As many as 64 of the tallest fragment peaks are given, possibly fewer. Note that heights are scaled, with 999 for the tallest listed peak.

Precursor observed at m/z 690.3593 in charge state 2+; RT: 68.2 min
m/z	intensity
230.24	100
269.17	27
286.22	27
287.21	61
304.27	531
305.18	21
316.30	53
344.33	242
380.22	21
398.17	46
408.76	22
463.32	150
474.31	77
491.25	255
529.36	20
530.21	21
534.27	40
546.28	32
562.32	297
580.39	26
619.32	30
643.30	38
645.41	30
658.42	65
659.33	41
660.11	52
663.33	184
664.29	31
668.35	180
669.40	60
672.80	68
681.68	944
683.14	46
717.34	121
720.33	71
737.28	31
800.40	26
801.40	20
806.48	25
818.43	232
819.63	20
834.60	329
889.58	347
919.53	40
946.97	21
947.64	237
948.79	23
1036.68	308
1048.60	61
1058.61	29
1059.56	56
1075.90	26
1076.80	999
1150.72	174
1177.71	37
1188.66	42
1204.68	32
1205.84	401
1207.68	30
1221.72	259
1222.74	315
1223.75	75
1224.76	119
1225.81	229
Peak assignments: [(304.27, "y2 +ER"), (546.28, "y4 +LE"), (717.34, "y6 +GN"), (818.43, "y7 +T"), (889.58, "y8 +A"), (1036.68, "y9 +F"), (344.33, "b1 +[TMT6plex]-N"), (491.25, "b2 +F"), (562.32, "b3 +A"), (663.33, "b4 +T"), (720.33, "b5 +G"), (834.60, "b6 +N"), (947.64, "b7 +L"), (1076.80, "b8 +E"), (1205.84, "b9 +E"), (286.22, "y2-18"), (287.21, "y2-17"), (529.36, "y4-17"), (800.40, "y7-18"), (474.31, "b2-17"), (645.41, "b4-18"), (1058.61, "b8-18"), (1059.56, "b8-17"), (1188.66, "b9-17"), (316.30, "a1"), (463.32, "a2"), (1177.71, "a9"), (681.68, "parent-18^2+"), (664.29, "b4 iso1"), (948.79, "b7 iso1")]
Possible identities:
- [TMT6plex]-NFATGNLEER, probability 99%
Calculated monoisotopic mass: 1378.7044 Da; Intensity explained: 72%; Backbone bonds with an ion: 9 of 9; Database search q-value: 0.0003; From protein: Maspardin (PAPYR_4260, A0ABQ8UPT6); Organism: Paratrimastix pyriformis; Order not shown by the fragments: none

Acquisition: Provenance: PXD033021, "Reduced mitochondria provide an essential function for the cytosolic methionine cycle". The sample analysed here came from Paratrimastix pyriformis. The proteins had been digested by trypsin. Measured on Orbitrap Fusion (CID). The fragment scans are low resolution (about ±0.5 m/z).